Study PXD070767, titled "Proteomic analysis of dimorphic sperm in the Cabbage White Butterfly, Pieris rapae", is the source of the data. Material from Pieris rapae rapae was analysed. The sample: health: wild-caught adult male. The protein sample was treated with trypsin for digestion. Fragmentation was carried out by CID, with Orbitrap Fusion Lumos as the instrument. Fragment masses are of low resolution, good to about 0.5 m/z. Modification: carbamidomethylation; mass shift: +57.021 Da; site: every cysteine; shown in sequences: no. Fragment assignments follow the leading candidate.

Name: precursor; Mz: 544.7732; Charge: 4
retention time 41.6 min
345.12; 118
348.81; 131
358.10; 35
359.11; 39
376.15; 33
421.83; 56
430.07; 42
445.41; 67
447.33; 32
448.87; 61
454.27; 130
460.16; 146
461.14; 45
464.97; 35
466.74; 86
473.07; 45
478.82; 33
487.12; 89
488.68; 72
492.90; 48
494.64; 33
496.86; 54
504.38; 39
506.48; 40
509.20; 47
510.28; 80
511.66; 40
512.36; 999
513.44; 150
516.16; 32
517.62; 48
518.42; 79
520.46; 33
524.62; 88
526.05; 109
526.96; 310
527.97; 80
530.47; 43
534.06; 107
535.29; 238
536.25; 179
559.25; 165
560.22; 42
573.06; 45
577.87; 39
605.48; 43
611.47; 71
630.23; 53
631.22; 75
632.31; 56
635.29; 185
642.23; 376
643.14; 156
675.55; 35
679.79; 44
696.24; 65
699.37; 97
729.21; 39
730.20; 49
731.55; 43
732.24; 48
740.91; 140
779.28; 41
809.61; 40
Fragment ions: 512.36 y(13) 3+; 642.23 b(5); 635.29 y(11) 2+; 559.25 y(5); 643.14 b(5) M+1; 460.16 y(4); 740.91 b(12) 2+; 348.81 y(6) 2+; 454.27 b(7) 2+; 345.12 y(3); 699.37 y(12) 2+; 466.74 y(12) 3+; 510.28 b(4)-NH3; 696.24 y(6); 509.20 b(4)-H2O; 461.14 y(4) M+1; 560.22 y(5) M+1; 779.28 b(6)
Peptide candidates:
- RQLEDHKDEESIHVDLGR - firm
Calculated monoisotopic mass: 2175.0669 Da
Precursor error: -1.5 ppm
Explained intensity: 50%
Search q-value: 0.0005
Observed mass: 2175.064 Da